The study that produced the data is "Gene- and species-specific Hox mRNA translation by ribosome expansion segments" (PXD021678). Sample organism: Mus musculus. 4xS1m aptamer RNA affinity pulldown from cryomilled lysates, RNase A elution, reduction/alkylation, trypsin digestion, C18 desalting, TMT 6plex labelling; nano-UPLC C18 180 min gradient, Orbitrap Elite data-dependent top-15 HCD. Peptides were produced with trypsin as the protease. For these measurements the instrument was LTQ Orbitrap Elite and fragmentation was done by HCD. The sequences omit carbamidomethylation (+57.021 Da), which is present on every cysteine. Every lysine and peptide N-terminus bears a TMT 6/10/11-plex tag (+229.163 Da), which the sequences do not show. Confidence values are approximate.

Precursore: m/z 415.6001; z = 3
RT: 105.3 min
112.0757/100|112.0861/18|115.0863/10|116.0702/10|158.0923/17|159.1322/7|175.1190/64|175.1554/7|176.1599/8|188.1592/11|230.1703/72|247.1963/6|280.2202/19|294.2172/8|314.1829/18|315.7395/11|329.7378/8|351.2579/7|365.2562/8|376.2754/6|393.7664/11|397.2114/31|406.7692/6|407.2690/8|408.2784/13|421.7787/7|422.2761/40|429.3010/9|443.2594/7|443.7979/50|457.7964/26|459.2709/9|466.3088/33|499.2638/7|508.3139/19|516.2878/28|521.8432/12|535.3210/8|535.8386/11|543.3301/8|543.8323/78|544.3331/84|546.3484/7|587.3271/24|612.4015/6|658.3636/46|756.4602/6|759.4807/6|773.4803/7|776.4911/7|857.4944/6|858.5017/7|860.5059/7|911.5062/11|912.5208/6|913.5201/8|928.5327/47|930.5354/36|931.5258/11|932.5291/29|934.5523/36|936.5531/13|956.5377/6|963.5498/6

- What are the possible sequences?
  KAQQGVR
Chance of being right: 0.95
Other possibilities: none

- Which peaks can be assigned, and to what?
  230.1703: tag ion, 175.1190: y1, 658.3636: y6, 457.7964: b4(2+), 587.3271: y5, 112.0861: imm(R-NH3), 314.1829: y3-NH3, 158.0923: y1-NH3, 393.7664: b3(2+), 535.8386: b6(2+), 459.2709: y4, 329.7378: b2(2+), 294.2172: b1(2+)

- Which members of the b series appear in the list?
  b1, b2, b3, b4 and b6.